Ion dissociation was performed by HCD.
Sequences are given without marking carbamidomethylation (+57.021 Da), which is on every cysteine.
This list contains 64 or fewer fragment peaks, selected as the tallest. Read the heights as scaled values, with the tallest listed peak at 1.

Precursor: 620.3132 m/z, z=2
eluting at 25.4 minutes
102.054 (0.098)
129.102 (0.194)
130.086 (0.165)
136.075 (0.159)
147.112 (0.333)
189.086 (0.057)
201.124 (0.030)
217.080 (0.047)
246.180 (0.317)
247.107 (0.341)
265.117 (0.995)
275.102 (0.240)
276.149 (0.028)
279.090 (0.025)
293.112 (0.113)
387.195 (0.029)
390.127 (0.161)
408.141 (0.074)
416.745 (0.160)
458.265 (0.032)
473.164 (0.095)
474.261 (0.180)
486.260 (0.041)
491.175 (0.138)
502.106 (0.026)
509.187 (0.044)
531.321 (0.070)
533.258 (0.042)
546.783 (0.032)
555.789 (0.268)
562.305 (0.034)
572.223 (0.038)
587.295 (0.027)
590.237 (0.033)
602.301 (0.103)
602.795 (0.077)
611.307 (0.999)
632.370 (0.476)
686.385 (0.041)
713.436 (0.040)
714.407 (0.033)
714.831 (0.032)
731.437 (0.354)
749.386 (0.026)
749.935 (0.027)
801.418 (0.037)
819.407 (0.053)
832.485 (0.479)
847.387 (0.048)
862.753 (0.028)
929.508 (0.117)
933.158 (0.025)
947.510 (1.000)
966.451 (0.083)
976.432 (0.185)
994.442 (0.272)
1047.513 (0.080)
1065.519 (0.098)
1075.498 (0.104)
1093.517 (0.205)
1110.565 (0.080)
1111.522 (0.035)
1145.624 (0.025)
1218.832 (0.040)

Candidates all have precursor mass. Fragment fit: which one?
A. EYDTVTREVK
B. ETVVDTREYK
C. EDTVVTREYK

A
Matched fragment ions of the b and y series: 16 for A, 5 for B and 5 for C.

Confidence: confident
Peak labels: 102.054: a1 | 129.102: y1-18 | 130.086: y1-17 | 136.075: imm(Y) | 147.112: y1 | 189.086: internal-DT-28 | 201.124: internal-TV | 217.080: internal-DT | 246.180: y2 | 265.117: a2 | 275.102: b2-18 | 293.112: b2 | 387.195: internal-TRE | 390.127: b3-18 | 408.141: b3 | 416.745: y7^2 | 474.261: y8^2 | 491.175: b4-18 | 509.187: b4 | 531.321: y4 | 546.783: y9-18^2 | 555.789: y9^2 | 590.237: b5-18 | 611.307: prec-18^2 | 632.370: y5 | 713.436: y6-18 | 714.407: y6-17 | 731.437: y6 | 832.485: y7 | 847.387: b7-18 | 929.508: y8-18 | 947.510: y8 | 966.451: a8 | 976.432: b8-18 | 994.442: b8 | 1065.519: a9 | 1075.498: b9-18 | 1093.517: b9 | 1110.565: y9